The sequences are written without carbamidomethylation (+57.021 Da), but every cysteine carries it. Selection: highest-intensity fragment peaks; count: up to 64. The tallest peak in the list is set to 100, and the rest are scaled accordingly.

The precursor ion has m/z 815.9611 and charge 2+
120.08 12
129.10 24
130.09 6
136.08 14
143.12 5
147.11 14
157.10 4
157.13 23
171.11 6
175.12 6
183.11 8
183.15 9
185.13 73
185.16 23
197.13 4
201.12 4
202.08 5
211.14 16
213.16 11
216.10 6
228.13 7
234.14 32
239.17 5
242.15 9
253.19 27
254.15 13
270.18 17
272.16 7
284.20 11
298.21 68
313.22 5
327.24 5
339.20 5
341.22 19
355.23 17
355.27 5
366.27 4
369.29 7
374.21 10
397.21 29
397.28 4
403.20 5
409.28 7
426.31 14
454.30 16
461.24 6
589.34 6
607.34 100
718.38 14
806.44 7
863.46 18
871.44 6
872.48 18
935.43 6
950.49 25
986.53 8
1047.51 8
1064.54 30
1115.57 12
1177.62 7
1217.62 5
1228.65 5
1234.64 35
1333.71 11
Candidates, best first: {"LAIVGLNSGAQPLYSK": "confident, 99%"}
Cleavages seen: 12 of 15 | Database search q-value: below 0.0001 | Protein match: asparagine synthase (glutamine-hydrolyzing) (asnB, B6EHL2) | Residues: 51-66 | Organism: Aliivibrio salmonicida | Neutral mass: 1629.908 Da | Order not fixed by the main ion series: L1-A2, A10-Q11, P12-L13
Fragment matches:
ion	m/z
y1-H2O	129.10
y1-NH3	130.09
imm. Y	136.08
internal-GL-CO	143.12
y1	147.11
internal-VG	157.10
a2	157.13
internal-GL	171.11
internal-PL-CO	183.15
b2	185.13
internal-IV-CO	185.16
internal-NS	202.08
internal-PL	211.14
internal-IV	213.16
internal-SGA	216.10
internal-LN	228.13
y2	234.14
internal-IVG	270.18
internal-AIV	284.20
b3	298.21
internal-QPL	339.20
internal-AIVG	341.22
a4	369.29
internal-PLY	374.21
y3	397.21
b4	397.28
a5	426.31
b5	454.30
internal-PLYS	461.24
y5-H2O	589.34
y5	607.34
y6-NH3	718.38
y7	806.44
y8	863.46
y9	950.49
y10-NH3	1047.51
y10	1064.54
y11	1177.62
y12-NH3	1217.62
y12	1234.64
y13	1333.71
Another precursor seems to contribute: LSAMIENPELTISGR, charge 2, m/z 815.93; its peaks: y1 175.12, b2 201.12, b3 272.16, b4 403.20, y8 872.48, y9 986.53, y10 1115.57, y11 1228.65

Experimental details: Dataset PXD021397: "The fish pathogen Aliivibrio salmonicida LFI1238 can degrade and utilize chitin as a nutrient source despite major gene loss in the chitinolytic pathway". Biological source: Aliivibrio salmonicida LFI1238. Sample details: strain: LFI1238; medium: minimal medium with 1% beta-chitin as sole carbon source; time: mid-exponential phase. Digestion enzyme: trypsin. The fragmentation method was HCD, and the measurements were made on Q Exactive.